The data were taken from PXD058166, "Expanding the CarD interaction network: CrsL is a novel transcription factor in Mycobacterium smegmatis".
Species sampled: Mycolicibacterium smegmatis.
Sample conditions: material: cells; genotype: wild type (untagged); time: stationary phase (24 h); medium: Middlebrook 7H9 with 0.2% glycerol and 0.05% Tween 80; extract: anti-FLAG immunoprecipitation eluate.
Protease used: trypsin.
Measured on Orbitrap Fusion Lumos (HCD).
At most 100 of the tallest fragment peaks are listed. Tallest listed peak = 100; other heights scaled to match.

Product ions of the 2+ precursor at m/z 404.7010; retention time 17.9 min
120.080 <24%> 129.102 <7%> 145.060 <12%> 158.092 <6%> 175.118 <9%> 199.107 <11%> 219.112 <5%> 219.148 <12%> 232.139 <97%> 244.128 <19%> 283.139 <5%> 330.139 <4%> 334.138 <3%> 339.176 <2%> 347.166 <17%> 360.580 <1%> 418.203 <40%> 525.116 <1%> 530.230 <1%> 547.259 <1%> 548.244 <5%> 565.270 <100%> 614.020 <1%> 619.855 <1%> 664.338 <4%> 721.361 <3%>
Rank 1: SGVFADGR
Certainty: 99%
Modified residues: none; Monoisotopic mass: 807.3875 Da; Bonds covered: 7 of 7; From protein: Hydrogenase-2, large subunit (hybC, A0QUM7); Location: 285-292; Observed mass: 807.387 Da
Fragment annotation:
imm F: 120.080
b2+: 145.060
y1-NH3+: 158.092
y1+: 175.118
FA internal: 219.112
y2+: 232.139
b3+: 244.128
y5++: 283.139
y3-NH3+: 330.139
FAD internal: 334.138
y3+: 347.166
y4+: 418.203
y5-H2O+: 547.259
y5-NH3+: 548.244
y5+: 565.270
y6+: 664.338
y7+: 721.361